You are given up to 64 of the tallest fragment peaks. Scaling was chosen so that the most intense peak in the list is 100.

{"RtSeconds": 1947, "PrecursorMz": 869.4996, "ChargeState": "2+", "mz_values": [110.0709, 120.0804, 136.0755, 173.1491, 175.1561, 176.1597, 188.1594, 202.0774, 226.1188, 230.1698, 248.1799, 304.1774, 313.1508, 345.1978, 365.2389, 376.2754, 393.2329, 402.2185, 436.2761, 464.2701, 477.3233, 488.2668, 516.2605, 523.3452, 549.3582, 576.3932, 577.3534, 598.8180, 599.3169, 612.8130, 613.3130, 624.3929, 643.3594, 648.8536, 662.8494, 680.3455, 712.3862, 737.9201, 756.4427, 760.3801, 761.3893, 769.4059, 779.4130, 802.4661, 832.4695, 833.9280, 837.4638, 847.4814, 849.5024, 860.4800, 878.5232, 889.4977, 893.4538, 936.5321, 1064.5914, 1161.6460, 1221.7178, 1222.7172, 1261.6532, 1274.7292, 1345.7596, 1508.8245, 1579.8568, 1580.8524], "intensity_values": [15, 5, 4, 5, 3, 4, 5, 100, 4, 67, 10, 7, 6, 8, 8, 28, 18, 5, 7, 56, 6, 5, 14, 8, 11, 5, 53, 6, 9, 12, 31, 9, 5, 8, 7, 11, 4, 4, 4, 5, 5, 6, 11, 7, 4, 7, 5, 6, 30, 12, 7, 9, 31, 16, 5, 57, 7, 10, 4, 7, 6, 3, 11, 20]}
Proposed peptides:
1. (+229.16)-YALPQSPQTFK(+229.16) - 0.99
Formula: C76[13C]8H130N16[15N]2O21; Intensity explained: 49%; Cleavages seen: 9 of 10; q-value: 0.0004
Peak annotations: 376.2754 = y1; 523.3452 = y2; 624.3929 = y3; 849.5024 = y5; 936.5321 = y6; 1064.5914 = y7; 1161.6460 = y8; 1274.7292 = y9; 1345.7596 = y10; 393.2329 = b1; 464.2701 = b2; 577.3534 = b3; 802.4661 = b5; 889.4977 = b6; 832.4695 = y5-NH3; 365.2389 = a1; 436.2761 = a2; 549.3582 = a3; 226.1188 = PQ internal; 313.1508 = PQS internal; 120.0804 = immonium F; 136.0755 = immonium Y; 230.1698 = cleaved tag

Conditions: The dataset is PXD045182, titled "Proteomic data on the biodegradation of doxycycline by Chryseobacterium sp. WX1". Material from Chryseobacterium sp. P567 was analysed. Sample conditions: strain: WX1; material: cells; time: 24 h; medium: doxycycline degradation medium. Digestion of the proteins employed trypsin. Setup: Orbitrap Exploris 480, HCD.